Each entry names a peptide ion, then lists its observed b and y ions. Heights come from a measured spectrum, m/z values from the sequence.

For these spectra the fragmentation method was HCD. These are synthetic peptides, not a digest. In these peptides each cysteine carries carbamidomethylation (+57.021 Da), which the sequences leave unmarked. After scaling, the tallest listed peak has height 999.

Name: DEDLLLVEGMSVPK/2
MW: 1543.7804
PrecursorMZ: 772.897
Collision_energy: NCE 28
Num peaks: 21
147.113 110 y1
244.166 889 y2
245.077 200 b2
343.234 140 y3
360.104 999 b3
430.266 110 y4
473.188 679 b4
561.307 60 y5
586.272 450 b5
618.328 380 y6
699.356 330 b6
747.371 609 y7
798.424 150 b7
846.439 849 y8
927.467 50 b8
959.523 939 y9
984.488 70 b9
1072.607 440 y10
1115.529 50 b10
1185.691 50 y11
1300.718 50 y12

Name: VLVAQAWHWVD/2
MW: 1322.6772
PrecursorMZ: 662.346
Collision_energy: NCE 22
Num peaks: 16
134.045 90 y1
213.160 999 b2
233.113 90 y2
312.228 539 b3
383.265 250 b4
511.324 120 b5
546.293 639 b9^2+
556.251 410 y4
595.827 480 b10^2+
742.331 220 y5
813.368 260 y6
905.499 80 b8
941.426 210 y7
1012.464 589 y8
1091.578 270 b9
1111.532 739 y9

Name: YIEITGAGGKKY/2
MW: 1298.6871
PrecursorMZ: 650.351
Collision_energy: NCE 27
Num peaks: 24
182.081 50 y1
277.155 539 b2
310.176 90 y2
391.214 30 y8^2+
406.197 500 b3
438.271 20 y3
447.756 20 y9^2+
495.293 30 y4
512.277 260 y10^2+
519.281 80 b4
552.314 110 y5
559.814 50 b11^2+
568.819 180 y11^2+
620.329 50 b5
623.351 60 y6
677.350 10 b6
680.373 340 y7
748.388 20 b7
781.420 669 y8
894.504 400 y9
990.525 20 b10
1023.547 999 y10
1118.620 10 b11
1136.631 60 y11

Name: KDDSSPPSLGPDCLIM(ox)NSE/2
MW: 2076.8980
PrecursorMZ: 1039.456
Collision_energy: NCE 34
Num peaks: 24
148.060 120 y1
235.092 360 y2
244.129 360 b2
359.156 330 b3
446.188 230 b4
496.171 649 y4
533.220 999 b5
609.255 140 y5
630.273 290 b6
678.790 80 b13^2+
722.339 50 y6
727.326 150 b7
735.332 130 b14^2+
814.358 300 b8
865.392 30 b16^2+
927.442 789 b9
984.463 350 b10
1094.449 50 y9
1151.471 130 y10
1196.543 160 b12
1264.555 30 y11
1356.574 50 b13
1469.658 60 b14
1545.692 50 y14

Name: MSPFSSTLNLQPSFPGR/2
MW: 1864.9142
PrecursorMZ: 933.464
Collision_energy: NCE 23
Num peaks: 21
329.193 416 y3
463.201 28 b4
476.262 55 y4
550.233 28 b5
563.294 28 y5
660.346 999 y6
738.313 28 b7
788.405 278 y7
824.428 721 y15^2+
851.397 69 b8
867.944 42 y16^2+
901.489 111 y8
965.440 42 b9
1015.532 194 y9
1078.524 111 b10
1128.616 83 y10
1206.582 291 b11
1229.664 55 y11
1316.696 69 y12
1403.728 55 y13
1537.736 55 b14

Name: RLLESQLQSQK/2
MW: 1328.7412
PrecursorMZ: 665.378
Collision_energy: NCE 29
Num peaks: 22
147.113 340 y1
270.192 30 b2
275.171 210 y2
362.203 649 y3
364.208 60 b6^2+
383.277 100 b3
420.751 160 b7^2+
484.780 110 b8^2+
490.262 200 y4
512.319 320 b4
528.296 160 b9^2+
599.351 110 b5
603.346 100 y5
727.410 709 b6
818.437 140 y7
840.494 739 b7
947.479 40 y8
968.552 999 b8
1055.584 500 b9
1060.563 50 y9
1173.647 70 y10
1183.643 500 b10

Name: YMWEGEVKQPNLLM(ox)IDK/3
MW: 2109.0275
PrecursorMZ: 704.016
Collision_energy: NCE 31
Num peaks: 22
147.113 183 y1
262.140 250 y2
295.111 450 b2
375.224 166 y3
480.265 133 y8^2+
481.190 133 b3
522.259 200 y4
608.342 150 y10^2+
610.233 83 b4
635.343 200 y5
657.876 133 y11^2+
722.397 33 y12^2+
748.427 117 y6
750.908 516 y13^2+
815.429 416 y14^2+
862.470 67 y7
908.469 749 y15^2+
959.523 999 y8
973.989 100 y16^2+
1087.582 166 y9
1215.677 133 y10
1314.745 33 y11

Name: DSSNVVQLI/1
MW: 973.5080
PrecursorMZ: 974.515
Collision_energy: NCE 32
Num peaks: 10
132.102 130 y1
203.066 110 b2
245.186 40 y2
290.098 30 b3
373.245 40 y3
404.141 390 b4
503.210 999 b5
602.278 230 b6
730.337 100 b7
843.421 140 b8

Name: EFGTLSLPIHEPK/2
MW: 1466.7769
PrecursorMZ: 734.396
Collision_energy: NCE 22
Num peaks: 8
244.166 400 y2
596.340 400 y11^2+
720.404 999 y6
833.488 200 y7
920.520 799 y8
1033.604 400 y9
1191.673 200 y11
1224.626 400 b11